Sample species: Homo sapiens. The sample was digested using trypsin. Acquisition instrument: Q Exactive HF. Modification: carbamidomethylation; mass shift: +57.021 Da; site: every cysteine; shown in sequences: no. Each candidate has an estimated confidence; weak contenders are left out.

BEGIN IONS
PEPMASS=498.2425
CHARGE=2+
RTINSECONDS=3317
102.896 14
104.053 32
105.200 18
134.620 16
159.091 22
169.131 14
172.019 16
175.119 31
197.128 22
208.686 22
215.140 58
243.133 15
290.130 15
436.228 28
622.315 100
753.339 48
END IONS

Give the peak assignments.
y(4) = 622.32; a(2) = 215.14; y(5) = 753.34; immonium M = 104.05; y(1) = 175.12; y(3) = 436.23; immonium W = 159.09; b(2) = 243.13

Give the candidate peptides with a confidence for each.
1. ELMWNFR 98%

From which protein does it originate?
Acyl-coenzyme A synthetase ACSM2A, mitochondrial (ACSM2A, Q08AH3), residues 78 to 84; number of other genes with the same peptide: 1.

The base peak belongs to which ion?
It is y(4) at m/z 622.315: the last 4 residues (WNFR), charge 1+.

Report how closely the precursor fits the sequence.
m/z (calc) = 498.2420; error = +1.0 ppm.